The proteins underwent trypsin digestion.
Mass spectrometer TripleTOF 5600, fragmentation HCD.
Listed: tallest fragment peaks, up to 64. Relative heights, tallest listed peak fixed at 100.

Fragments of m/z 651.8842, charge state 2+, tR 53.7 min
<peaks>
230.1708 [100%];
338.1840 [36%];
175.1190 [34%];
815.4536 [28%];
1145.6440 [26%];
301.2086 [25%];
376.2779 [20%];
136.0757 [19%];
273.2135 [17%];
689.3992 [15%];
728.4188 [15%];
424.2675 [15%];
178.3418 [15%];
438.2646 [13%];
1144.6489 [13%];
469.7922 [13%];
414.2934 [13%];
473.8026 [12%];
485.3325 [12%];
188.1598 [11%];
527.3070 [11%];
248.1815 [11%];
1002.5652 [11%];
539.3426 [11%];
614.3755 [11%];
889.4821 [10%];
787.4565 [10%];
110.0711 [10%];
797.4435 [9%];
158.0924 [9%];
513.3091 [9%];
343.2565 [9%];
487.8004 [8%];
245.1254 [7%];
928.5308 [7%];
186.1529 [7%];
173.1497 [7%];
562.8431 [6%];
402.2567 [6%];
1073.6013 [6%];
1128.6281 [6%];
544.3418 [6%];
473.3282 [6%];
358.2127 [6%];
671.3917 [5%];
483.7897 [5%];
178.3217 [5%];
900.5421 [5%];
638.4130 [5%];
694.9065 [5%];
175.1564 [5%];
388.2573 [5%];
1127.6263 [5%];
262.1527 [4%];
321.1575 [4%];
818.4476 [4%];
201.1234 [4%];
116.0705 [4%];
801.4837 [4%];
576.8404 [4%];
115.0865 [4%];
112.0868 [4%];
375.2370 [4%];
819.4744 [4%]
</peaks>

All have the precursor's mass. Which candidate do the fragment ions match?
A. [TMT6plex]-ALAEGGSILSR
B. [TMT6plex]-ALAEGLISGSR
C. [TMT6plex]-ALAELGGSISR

A = [TMT6plex]-ALAEGGSILSR.

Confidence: 99%
Peak assignments: 112.0868 is imm(R-17), 158.0924 is y1-17, 175.1190 is y1, 230.1708 is whole tag, 245.1254 is y2-17, 262.1527 is y2, 273.2135 is a1, 301.2086 is b1, 358.2127 is y3-17, 375.2370 is y3, 414.2934 is b2, 485.3325 is b3, 614.3755 is b4, 671.3917 is b5, 689.3992 is y7, 728.4188 is b6, 787.4565 is a7, 797.4435 is b7-18, 815.4536 is b7, 818.4476 is y8, 889.4821 is y9, 900.5421 is a8, 928.5308 is b8, 1002.5652 is y10